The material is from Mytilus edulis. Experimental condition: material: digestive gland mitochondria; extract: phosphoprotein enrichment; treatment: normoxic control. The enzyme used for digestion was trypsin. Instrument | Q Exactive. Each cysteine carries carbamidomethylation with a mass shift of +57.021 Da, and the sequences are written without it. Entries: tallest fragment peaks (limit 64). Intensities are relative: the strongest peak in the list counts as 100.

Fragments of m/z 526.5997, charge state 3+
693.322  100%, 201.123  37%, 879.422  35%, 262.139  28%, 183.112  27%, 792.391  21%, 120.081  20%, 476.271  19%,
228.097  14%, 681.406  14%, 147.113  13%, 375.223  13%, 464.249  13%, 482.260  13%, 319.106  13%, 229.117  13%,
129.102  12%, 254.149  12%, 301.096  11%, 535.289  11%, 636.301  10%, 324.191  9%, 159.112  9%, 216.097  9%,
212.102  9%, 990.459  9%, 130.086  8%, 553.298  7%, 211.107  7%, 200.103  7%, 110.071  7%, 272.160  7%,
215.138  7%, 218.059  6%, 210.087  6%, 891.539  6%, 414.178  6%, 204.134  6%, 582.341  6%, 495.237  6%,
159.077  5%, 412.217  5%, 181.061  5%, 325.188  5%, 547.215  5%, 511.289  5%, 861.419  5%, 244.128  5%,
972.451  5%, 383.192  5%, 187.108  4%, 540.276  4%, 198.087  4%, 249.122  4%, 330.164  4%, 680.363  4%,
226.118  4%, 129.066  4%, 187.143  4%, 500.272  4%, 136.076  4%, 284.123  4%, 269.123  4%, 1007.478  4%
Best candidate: EVLGTAQSVGCTIDK
How sure: secure, 99%
Next best: none in contention
Mods: only the fixed ones
Mass error: +0.4 ppm
Bond coverage: 11 of 14
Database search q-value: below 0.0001
Source protein: Large ribosomal subunit protein uL11 (MEDL_23283, A0A8S3RQP1)
Position in protein: 131-145
Species: Mytilus edulis
Neutral mass: 1576.777 Da
Annotated peaks: y1 147.113 | y2 262.139 | y3 375.223 | y4 476.271 | y5 636.301 | y6 693.322 | y7 792.391 | y8 879.422 | y9 1007.478 | b2 229.117 | b5 500.272 | y1-H2O 129.102 | y1-NH3 130.086 | y2-H2O 244.128 | y8-H2O 861.419 | y9-NH3 990.459 | y9-H2O++ 495.237 | b2-H2O 211.107 | b3-H2O 324.191 | b5-H2O 482.260 | b6-H2O 553.298 | a2 201.123 | int(GT) 159.077 | int(SV-CO) 159.112 | int(SV) 187.108 | int(TI-CO) 187.143 | int(QS-H2O) 198.087 | int(AQ) 200.103 | int(TI) 215.138 | int(QS) 216.097 | int(GC) 218.059 | int(LGT-H2O) 254.149 | int(LGT) 272.160 | int(GCT-H2O) 301.096 | int(GCT) 319.106 | int(TID) 330.164